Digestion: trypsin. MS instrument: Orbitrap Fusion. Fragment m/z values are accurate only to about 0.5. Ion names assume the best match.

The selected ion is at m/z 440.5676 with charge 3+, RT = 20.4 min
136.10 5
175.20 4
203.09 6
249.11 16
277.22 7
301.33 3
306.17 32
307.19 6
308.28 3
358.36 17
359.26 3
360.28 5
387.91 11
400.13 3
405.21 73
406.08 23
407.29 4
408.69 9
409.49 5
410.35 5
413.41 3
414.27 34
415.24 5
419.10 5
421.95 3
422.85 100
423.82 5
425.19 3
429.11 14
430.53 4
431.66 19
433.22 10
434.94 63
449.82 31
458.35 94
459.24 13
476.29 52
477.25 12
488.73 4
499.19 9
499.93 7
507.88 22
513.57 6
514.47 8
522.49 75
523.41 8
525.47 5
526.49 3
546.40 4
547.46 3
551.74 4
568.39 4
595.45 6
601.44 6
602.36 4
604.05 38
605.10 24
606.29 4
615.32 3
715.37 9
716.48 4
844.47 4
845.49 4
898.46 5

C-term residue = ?
Arginine, symbol R.

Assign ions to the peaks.
| m/z | ion |
|---|---|
| 136.10 | imm(Y) |
| 175.20 | y1 |
| 203.09 | y3^2 |
| 249.11 | a2 |
| 277.22 | b2 |
| 301.33 | b5^2 |
| 306.17 | y2 |
| 358.36 | b6^2 |
| 360.28 | y6^2 |
| 405.21 | y3 |
| 406.08 | y3 M+1 |
| 422.85 | b7^2 |
| 433.22 | b3 |
| 434.94 | precursor-18^3 |
| 458.35 | b8^2 |
| 476.29 | y4 |
| 477.25 | y4 M+1 |
| 499.19 | b9-17^2 or b9-18^2 |
| 507.88 | b9^2 |
| 522.49 | y9^2 |
| 601.44 | b5 |
| 604.05 | y10^2 |
| 715.37 | b6 |
| 716.48 | b6 M+1 |
| 844.47 | b7 |
| 898.46 | b8-17 |

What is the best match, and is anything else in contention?
LYRPANEAVMR
How sure: confident, 99%
Other possibilities: none in contention

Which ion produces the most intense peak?
The peak at m/z 422.85 belongs to b7^2, i.e. the first 7 residues (LYRPANE), charge 2+.

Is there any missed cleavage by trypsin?
No.

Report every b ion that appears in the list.
b2, b3, b5, b6, b7, b8 and b9.